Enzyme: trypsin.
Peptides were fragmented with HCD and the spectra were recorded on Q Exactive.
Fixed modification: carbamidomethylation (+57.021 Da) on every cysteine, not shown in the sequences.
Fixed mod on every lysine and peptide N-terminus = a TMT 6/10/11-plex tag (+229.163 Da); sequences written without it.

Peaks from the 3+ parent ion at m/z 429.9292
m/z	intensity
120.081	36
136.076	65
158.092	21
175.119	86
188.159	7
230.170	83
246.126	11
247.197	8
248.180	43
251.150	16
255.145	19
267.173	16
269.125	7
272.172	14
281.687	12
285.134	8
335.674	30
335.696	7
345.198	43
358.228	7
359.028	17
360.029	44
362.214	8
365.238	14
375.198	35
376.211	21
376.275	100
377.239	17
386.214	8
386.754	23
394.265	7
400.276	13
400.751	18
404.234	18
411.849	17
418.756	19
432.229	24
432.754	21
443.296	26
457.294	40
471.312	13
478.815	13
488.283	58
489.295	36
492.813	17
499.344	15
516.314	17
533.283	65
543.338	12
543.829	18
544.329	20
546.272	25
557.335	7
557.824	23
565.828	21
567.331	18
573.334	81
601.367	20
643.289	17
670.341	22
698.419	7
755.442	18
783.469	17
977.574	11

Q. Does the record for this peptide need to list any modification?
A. No, there is none to report.

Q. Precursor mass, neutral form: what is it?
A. The m/z less the proton mass (1.00728), all multiplied by 3, is 1286.766 Da.

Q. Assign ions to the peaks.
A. y1 = 175.12, y3 = 375.20, y4 = 488.28, y5 = 601.37, y6 = 698.42, y7 = 755.44, b1 = 377.24, b2^2 = 267.17, b5^2 = 400.75, b6^2 = 457.29, b7^2 = 492.81, b8^2 = 557.34, y1-NH3 = 158.09, b2-NH3 = 516.31, b3-NH3 = 573.33, b4-NH3^2 = 335.70, b5-NH3 = 783.47, imm(F) = 120.08, whole tag = 230.17

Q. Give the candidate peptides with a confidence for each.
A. {"FRGPLLAER": "high"}
Likely also present: DSNNLCLHFNPR/4 at m/z 429.72, with y2 = 272.17, y3 = 386.21, b2 = 432.23, y4 = 533.28, b3 = 546.27, y5 = 670.34